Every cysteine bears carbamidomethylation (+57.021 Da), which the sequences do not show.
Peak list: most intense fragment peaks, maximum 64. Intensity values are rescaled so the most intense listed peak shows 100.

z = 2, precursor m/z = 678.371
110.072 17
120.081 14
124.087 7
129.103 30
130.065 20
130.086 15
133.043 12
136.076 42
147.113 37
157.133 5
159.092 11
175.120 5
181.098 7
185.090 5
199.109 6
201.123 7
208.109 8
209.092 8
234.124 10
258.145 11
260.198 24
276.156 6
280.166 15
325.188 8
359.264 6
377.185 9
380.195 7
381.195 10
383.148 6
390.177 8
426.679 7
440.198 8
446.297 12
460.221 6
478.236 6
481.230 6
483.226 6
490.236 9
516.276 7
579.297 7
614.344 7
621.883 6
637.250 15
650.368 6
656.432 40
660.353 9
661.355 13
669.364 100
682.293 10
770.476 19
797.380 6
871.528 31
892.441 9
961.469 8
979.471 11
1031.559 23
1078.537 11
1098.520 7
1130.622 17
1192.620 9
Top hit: QPVCTNPLSVLK 0.99
Modified residues: only the fixed ones; Molecular formula: C59H102N16O18S; Monoisotopic mass: 1354.7279 Da; Share of listed intensity explained: 57%; Bonds covered: 10 of 11; Source protein: CTTNBP2 N-terminal-like protein (Cttnbp2nl, Q99LJ0); Position in protein: 73-84; Protein's organism: Mus musculus; Observed mass: 1354.727 Da; Residues the ladder does not order: P7-L8
Interpreted peaks: 129.103 y1-H2O, 130.086 y1-NH3, 133.043 Imm-C(cam), 147.113 y1, 201.123 internal LS, 208.109 b2-H2O, 209.092 b2-NH3, 260.198 y2, 325.188 b3, 359.264 y3, 446.297 y4, 516.276 y9^2, 614.344 y11^2, 656.432 y6, 669.364 precursor-H2O^2, 682.293 b6-H2O, 770.476 y7, 871.528 y8, 892.441 b8-H2O, 979.471 b9-H2O, 1031.559 y9, 1078.537 b10-H2O, 1130.622 y10, 1192.620 b11-NH3

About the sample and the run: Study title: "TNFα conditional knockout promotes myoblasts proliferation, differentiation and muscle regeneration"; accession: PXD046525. Organism: Mus musculus. Conditions of this sample: material: primary myoblasts; genotype: floxed control (Tnf flox); time: 2 days differentiation; extract: nuclear protein fraction. The peptides result from digestion with trypsin. Instrument: Orbitrap Exploris 480; fragmentation: HCD.